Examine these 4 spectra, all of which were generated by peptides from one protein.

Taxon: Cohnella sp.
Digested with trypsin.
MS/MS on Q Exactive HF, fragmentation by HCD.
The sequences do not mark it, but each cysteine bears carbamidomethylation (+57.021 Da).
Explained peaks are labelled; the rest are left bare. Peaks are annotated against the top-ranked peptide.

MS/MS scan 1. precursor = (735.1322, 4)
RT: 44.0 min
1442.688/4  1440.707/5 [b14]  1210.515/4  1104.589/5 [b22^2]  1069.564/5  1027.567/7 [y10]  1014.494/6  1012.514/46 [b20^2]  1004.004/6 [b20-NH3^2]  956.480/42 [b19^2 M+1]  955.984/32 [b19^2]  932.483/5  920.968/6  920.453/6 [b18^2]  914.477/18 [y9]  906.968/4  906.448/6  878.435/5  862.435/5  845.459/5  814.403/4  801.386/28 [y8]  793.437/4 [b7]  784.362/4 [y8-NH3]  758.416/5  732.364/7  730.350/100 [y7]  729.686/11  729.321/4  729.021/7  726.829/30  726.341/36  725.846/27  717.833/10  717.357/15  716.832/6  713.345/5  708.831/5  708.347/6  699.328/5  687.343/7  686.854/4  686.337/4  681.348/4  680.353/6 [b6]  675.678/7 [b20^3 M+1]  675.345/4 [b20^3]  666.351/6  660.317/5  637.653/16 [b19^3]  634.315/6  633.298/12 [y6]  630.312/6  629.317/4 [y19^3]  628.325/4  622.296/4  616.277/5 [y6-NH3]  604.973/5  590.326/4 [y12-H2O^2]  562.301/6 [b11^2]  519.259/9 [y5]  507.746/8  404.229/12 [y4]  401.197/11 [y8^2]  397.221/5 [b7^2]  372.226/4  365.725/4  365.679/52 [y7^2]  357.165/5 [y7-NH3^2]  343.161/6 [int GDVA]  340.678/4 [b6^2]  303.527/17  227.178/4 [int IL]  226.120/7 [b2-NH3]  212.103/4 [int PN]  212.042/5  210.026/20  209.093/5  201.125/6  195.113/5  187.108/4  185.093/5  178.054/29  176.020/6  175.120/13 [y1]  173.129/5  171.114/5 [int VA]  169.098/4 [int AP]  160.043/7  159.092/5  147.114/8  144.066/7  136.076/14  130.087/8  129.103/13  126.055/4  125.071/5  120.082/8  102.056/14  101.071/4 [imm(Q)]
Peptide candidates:
* NKAQTHLTSAAADMKGDVAILAPNDGTAR, 98%

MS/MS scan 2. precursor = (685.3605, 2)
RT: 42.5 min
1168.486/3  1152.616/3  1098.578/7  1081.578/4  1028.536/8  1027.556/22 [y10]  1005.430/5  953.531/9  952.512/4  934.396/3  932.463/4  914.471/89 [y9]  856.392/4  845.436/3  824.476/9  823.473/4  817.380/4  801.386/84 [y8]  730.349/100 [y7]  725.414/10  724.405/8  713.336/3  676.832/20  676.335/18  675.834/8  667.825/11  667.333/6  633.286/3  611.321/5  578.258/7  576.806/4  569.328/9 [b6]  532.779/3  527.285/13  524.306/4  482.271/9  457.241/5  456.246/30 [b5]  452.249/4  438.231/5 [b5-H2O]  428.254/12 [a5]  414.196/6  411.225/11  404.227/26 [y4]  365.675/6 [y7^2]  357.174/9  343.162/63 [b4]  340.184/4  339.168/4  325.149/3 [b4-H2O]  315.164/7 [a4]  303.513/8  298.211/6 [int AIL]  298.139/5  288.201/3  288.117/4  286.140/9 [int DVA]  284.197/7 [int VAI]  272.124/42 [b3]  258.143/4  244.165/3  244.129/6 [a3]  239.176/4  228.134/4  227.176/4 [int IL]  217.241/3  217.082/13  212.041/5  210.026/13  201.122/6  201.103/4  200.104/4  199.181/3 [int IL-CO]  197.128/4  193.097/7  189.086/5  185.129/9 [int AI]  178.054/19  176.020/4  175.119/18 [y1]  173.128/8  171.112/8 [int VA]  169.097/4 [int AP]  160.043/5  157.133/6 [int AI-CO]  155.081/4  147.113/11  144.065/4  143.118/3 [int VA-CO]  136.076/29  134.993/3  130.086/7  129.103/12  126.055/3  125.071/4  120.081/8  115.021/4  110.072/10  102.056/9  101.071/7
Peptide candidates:
* GDVAILAPNDGTAR, 99%

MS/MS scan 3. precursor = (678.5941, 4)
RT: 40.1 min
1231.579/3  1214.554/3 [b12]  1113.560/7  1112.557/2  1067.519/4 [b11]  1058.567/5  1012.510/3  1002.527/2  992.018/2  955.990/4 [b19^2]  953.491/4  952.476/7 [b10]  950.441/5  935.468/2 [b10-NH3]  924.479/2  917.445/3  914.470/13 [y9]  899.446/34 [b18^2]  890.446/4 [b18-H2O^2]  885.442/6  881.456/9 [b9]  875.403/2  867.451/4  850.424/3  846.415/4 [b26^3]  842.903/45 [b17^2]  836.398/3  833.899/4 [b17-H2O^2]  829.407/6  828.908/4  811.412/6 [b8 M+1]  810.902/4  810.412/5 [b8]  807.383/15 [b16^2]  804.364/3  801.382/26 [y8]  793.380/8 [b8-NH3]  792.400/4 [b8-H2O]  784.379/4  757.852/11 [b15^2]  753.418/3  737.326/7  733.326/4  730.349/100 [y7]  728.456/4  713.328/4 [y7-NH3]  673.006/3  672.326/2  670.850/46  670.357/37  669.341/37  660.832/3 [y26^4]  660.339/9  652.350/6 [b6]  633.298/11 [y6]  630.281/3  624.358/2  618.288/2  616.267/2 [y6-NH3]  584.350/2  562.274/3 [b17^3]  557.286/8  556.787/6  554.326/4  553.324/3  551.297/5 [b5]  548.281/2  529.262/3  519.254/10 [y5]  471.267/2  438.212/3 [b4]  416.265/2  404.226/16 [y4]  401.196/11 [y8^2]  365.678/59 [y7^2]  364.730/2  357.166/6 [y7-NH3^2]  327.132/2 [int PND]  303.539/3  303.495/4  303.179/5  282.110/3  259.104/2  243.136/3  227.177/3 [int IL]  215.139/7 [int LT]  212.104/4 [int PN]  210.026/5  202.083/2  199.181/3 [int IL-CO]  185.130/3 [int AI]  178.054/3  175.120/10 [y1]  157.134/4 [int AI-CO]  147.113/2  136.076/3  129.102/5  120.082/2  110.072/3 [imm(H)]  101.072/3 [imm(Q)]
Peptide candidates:
* AQTHLTSAAADM(ox)KGDVAILAPNDGTAR, 99%

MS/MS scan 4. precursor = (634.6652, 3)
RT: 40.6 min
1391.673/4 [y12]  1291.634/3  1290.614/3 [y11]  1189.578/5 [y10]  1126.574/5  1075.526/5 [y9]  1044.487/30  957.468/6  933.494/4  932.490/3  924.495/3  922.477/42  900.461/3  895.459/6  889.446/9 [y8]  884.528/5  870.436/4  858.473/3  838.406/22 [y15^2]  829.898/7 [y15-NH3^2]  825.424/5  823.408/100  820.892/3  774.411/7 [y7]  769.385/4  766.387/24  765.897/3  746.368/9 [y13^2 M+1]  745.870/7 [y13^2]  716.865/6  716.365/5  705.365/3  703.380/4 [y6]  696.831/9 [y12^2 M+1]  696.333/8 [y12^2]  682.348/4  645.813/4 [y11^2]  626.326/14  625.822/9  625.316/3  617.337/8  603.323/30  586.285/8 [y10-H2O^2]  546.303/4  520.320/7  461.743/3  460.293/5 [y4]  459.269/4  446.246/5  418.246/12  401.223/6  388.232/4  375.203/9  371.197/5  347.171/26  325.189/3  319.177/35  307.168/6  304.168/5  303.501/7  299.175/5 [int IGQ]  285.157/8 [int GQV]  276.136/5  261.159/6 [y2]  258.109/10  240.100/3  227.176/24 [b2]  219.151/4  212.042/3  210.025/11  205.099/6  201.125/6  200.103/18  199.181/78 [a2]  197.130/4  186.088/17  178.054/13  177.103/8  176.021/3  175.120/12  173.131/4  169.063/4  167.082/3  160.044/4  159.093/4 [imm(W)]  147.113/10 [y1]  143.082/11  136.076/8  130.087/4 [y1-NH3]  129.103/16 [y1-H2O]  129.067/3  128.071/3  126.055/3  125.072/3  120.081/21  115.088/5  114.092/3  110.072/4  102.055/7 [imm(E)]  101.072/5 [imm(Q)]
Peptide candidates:
* IIGQVTTNWDANEAKNK, 99%

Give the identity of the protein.
Sugar ABC transporter substrate-binding protein (chvE, A0ABT6TLF7, Cohnella hashimotonis).

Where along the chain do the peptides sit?
IIGQVTTNWDANEAKNK (216-232), NKAQTHLTSAAADMKGDVAILAPNDGTAR (231-259), AQTHLTSAAADMKGDVAILAPNDGTAR (233-259), GDVAILAPNDGTAR (246-259).

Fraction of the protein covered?
Together they cover 44 out of 368 residues (12%).